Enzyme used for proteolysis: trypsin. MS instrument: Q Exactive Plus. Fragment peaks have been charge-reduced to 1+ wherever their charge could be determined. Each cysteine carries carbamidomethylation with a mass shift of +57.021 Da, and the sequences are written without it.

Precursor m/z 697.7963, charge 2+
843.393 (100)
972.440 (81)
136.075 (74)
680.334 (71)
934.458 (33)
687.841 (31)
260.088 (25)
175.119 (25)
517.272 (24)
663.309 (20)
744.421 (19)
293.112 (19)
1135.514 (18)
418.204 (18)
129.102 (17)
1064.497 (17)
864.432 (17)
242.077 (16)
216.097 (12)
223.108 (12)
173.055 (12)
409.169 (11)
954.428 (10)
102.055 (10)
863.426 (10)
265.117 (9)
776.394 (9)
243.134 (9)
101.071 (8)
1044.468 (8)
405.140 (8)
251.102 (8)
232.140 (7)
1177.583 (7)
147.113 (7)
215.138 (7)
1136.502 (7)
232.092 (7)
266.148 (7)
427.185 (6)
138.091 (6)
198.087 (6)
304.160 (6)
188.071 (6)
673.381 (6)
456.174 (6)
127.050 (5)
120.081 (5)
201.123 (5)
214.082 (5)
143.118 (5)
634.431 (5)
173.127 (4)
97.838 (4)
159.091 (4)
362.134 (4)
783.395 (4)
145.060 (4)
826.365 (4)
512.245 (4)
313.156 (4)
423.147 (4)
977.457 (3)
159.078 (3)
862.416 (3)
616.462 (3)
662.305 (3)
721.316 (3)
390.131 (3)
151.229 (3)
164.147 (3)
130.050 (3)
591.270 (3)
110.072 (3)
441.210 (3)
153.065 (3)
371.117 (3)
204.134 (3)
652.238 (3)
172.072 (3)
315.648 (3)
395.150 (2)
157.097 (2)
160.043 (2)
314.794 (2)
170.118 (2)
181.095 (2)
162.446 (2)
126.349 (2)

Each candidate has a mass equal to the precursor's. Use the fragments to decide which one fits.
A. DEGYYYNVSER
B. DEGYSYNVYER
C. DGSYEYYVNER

Answer C: DGSYEYYVNER.

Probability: 99%
Fragment matches: 843.39 y6, 972.44 y7, 136.08 imm. Y, 680.33 y5, 260.09 b3, 175.12 y1, 517.27 y4, 663.31 y5-NH3, 293.11 int. YE, 1135.51 y8, 418.20 y3, 242.08 b3-H2O, 223.11 int. SY-CO, 173.06 b2, 954.43 y7-H2O, 102.06 imm. E, 265.12 int. YE-CO, 405.14 b4-H2O, 251.10 int. SY, 232.09 a3, 304.16 y2, 456.17 int. YEY, 145.06 a2, 826.37 y6-NH3, 423.15 b4